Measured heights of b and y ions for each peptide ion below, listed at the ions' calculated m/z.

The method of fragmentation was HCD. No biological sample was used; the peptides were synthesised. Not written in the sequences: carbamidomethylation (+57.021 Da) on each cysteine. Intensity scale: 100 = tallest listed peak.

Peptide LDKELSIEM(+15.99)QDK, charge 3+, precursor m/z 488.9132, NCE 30
147.113	40	y_1
229.118	12	b_2
262.140	13	y_2
390.198	16	y_3
486.256	26	b_4
537.234	39	y_4
599.340	14	b_5
618.811	14	y_10^2+
666.276	100	y_5
676.324	23	y_11^2+
686.372	50	b_6
779.360	25	y_6
866.392	16	y_7
979.477	4	y_8
1108.519	4	y_9

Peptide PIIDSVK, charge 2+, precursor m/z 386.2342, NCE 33
147.113	41	y_1
211.144	45	b_2
246.181	14	y_2
281.166	1	y_5^2+
324.228	6	b_3
333.213	39	y_3
337.708	1	y_6^2+
439.255	12	b_4
448.240	29	y_4
526.287	9	b_5
561.324	100	y_5
674.408	55	y_6

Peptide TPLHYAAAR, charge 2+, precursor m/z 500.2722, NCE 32
175.119	13	y_1
199.108	22	b_2
246.156	2	y_2
312.192	9	b_3
317.193	7	y_3
344.680	96	y_6^2+
388.230	35	y_4
401.222	22	y_7^2+
449.251	11	b_4
449.748	65	y_8^2+
551.294	100	y_5
612.314	3	b_5
683.351	1	b_6
688.353	83	y_6
754.388	2	b_7
801.437	42	y_7
825.425	2	b_8
898.489	4	y_8

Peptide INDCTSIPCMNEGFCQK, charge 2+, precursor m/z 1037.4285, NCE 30
228.134	3	b_2
275.171	1	y_2
343.161	10	b_3
435.202	6	y_3
582.270	5	y_4
635.754	2	y_10^2+
639.292	14	y_5
691.272	2	b_6
768.334	8	y_6
882.377	6	y_7
1013.418	6	y_8
1173.449	5	y_9
1270.501	100	y_10
1383.585	5	y_11
1470.617	5	y_12

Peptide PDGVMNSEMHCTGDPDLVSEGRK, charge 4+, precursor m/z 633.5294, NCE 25
147.113	13	y_1
213.087	40	b_2
270.108	10	b_3
288.659	18	y_5^2+
338.193	11	y_6^2+
360.235	12	y_3
369.177	19	b_4
394.735	20	y_7^2+
500.217	6	b_5
500.775	66	y_9^2+
549.721	6	b_10^2+
558.288	7	y_10^2+
567.928	11	y_15^3+
576.310	100	y_5
586.799	6	y_11^2+
637.323	11	y_12^2+
639.953	7	y_17^3+
675.378	33	y_6
677.967	18	y_18^3+
717.338	25	y_13^2+
721.647	67	y_19^3+
754.670	11	y_20^3+
766.284	49	b_14^2+
773.677	49	y_21^3+
785.868	8	y_14^2+
812.019	27	y_22^3+
872.324	70	b_16^2+
928.866	27	b_17^2+